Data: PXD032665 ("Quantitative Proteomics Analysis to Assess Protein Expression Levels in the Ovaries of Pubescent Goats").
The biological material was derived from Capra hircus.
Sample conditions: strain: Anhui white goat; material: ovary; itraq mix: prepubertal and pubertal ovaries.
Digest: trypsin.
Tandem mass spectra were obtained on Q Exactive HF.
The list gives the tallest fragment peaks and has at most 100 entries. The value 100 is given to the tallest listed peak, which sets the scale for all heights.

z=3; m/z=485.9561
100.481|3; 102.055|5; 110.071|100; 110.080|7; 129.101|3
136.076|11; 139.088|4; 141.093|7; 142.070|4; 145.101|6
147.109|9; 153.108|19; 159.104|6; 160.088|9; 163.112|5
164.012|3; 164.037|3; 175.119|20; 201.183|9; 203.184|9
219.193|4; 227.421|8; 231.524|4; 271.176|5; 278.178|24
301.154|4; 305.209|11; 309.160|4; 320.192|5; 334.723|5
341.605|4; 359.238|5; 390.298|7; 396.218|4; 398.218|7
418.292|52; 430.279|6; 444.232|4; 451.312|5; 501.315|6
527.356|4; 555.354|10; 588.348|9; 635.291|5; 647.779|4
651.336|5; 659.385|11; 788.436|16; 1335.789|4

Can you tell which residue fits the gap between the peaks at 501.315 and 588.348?
The interval measures 87.033 and matches serine (S), residue mass 87.032.

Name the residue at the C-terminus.
The residue is arginine (R).

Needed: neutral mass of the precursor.
1454.846 Da; that is (m/z − 1.00728) times 3.

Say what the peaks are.
y1 +R (175.119), y3 +AL (359.238), y4 +A (430.279), y5 +A (501.315), y6 +S (588.348), y7 +A (659.385), y8 +E (788.436), b1 +[iTRAQ8plex]-I (418.292), b2 +H (555.354), b2(2+) (278.178), b3(2+) +L (334.723), y2-NH3 (271.176), a1 (390.298), a2 (527.356), imm(E) (102.055), imm(H) (110.071)

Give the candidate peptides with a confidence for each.
[iTRAQ8plex]-IHLEASAAALR (0.99)

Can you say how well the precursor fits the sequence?
Expected m/z 485.9577; deviation -3.3 ppm.

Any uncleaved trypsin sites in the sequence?
No, none.